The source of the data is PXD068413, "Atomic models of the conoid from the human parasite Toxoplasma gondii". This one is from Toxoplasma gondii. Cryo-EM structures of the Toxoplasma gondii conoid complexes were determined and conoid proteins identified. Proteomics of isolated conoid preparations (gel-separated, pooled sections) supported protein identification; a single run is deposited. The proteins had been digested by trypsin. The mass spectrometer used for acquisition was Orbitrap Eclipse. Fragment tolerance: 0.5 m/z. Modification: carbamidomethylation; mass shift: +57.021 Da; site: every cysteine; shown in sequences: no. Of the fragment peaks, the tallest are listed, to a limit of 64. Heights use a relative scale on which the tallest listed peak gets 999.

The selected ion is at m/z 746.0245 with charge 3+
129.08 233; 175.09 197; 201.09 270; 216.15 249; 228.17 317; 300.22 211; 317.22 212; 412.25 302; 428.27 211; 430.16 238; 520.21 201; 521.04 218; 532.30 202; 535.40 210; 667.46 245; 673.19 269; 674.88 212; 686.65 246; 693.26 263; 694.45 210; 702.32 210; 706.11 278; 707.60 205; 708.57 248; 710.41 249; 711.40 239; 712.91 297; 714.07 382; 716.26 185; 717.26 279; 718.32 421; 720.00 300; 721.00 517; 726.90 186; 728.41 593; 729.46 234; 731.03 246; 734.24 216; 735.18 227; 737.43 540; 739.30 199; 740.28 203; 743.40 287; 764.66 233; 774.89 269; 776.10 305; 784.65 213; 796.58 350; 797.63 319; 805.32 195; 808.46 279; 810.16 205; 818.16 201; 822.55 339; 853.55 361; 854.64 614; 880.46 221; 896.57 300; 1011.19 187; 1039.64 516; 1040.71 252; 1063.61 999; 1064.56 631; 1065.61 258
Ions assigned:
175.09,y1
667.46,y5
796.58,y6
853.55,y7
707.60,y13 2+
1011.19,y19 2+
717.26,y20 3+
216.15,b2
412.25,b8 2+
721.00,b15 2+
1039.64,y9 or b10
740.28,p-H2O 3+
Best hit: SQARPGPESESAGEGEEHLLR
How sure: strong
Close rivals: n/a
Chemical formula: C91H146N30O36; Calculated mass: 2235.0516 Da; Share of listed intensity explained: 19%; Bonds covered: 7 of 20; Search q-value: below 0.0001; Order not fixed by the main ion series: A3-E8, S9-E14, E17-L20